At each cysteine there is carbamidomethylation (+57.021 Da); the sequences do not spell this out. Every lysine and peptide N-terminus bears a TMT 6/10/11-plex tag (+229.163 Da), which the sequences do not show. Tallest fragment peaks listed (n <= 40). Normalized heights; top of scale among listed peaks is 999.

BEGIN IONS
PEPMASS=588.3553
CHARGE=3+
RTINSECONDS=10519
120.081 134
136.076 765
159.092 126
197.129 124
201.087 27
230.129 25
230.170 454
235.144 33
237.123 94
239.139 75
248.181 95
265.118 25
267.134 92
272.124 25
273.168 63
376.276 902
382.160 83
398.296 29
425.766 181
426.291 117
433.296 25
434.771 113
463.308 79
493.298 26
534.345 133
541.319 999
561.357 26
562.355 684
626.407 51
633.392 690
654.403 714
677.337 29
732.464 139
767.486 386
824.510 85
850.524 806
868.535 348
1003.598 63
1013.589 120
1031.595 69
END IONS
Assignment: PVDILTYVAWK
ID confidence: 0.99
Modifications: only the fixed ones
Chemical formula: C80[13C]8H137N15[15N]2O20
Precursor error: +0.3 ppm
Backbone bonds with an ion: 9 of 10
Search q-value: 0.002
Specificity: one end was not made by the enzyme
Peak labels: 376.276: y1 | 562.355: y2 | 633.392: y3 | 732.464: y4 | 426.291: b2 | 541.319: b3 | 654.403: b4 | 767.486: b5 | 868.535: b6 | 1031.595: b7 | 273.168: y2-NH3²⁺ | 850.524: b6-H2O | 1013.589: b7-H2O | 398.296: a2 | 626.407: a4 | 1003.598: a7 | 237.123: int. TY-CO | 265.118: int. TY | 136.076: imm. Y | 159.092: imm. W | 230.170: tag ion

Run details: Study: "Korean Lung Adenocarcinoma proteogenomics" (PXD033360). The sample is from Homo sapiens. The sample: material: lung tissue; clinical group: never-smoker lung adenocarcinoma without EGFR or ALK alteration; extract: tryptic peptides, high-pH reversed-phase fraction, global proteome; fraction: 3. Proteolysis: trypsin. Instrument: Q Exactive; fragmentation: HCD.